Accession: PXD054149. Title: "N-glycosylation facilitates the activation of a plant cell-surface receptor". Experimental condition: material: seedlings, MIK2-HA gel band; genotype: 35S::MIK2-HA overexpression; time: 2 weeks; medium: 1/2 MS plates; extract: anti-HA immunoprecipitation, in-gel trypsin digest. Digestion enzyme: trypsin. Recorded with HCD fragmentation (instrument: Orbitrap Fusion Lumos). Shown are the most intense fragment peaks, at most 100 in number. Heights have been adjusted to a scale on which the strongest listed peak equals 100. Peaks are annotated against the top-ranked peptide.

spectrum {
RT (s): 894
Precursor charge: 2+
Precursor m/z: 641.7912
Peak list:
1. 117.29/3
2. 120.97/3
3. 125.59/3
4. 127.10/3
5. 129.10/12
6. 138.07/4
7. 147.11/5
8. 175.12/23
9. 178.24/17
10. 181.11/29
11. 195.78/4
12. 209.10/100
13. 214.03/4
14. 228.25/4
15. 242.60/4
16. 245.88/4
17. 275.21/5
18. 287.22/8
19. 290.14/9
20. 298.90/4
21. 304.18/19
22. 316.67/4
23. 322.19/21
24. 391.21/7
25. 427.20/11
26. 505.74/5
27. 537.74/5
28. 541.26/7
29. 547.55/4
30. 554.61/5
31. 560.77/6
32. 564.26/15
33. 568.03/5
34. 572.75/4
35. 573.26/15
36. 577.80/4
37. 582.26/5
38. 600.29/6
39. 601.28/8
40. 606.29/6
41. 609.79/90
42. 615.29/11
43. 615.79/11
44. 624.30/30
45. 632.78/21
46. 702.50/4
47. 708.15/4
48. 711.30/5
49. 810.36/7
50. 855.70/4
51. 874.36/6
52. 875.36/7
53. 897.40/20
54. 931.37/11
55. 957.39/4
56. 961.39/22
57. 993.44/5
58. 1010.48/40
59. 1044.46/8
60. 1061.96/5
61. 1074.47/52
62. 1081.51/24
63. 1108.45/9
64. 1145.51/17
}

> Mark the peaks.
y1 = 175.12, y2 = 290.14, y3 = 427.20, y4 = 564.26, y5 = 711.30, y6 = 874.36, y7 = 961.39, y8 = 1074.47, y8^2 = 537.74, y9 = 1145.51, y9^2 = 573.26, b2 = 209.10, b3 = 322.19, b8 = 993.44, b9 = 1108.45, y6-CH4SO = 810.36, y7-CH4SO = 897.40, y8-CH4SO = 1010.48, y8-CH4SO^2 = 505.74, y9-CH4SO = 1081.51, y9-CH4SO^2 = 541.26, b3-H2O = 304.18, b4-H2O = 391.21, b9-CH4SO = 1044.46, a2 = 181.11, precursor-CH4SO^2 = 609.79, precursor-H2O^2 = 632.78

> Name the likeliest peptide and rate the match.
HALSYM[+15.9949]HHDR (99%)

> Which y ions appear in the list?
y1, y2, y3, y4, y5, y6, y7, y8 and y9.

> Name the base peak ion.
m/z 209.10, ion b2, the first 2 residues (HA), charge 1+.

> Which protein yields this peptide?
Probable leucine-rich repeat receptor-like protein kinase At1g35710 (At1g35710, Q9LP24), residues 964 to 973 (other genes whose proteins hold it: 8).

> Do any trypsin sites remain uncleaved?
No missed cleavages.